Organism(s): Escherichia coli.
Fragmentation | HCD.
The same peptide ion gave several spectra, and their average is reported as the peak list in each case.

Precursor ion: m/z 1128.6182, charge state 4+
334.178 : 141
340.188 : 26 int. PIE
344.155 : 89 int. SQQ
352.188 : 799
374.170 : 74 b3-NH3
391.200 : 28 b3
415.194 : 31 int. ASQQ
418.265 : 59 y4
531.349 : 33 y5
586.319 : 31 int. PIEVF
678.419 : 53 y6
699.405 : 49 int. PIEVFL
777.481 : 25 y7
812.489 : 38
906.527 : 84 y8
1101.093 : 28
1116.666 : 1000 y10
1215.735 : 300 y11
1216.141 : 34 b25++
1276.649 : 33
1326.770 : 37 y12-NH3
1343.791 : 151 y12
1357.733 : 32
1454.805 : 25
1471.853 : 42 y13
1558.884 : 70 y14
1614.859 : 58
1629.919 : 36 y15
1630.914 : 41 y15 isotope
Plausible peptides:
  KFDSGASIVRALASGDVQIGNLGSSPLAVAASQQVPIEVFLLASK 0.90
Mods: none
Elemental formula: C201H332N54O63
Calculated mass: 4510.4435 Da
Cleavages seen: 13 of 44
Protein: Taurine-binding periplasmic protein (tauA, Q47537)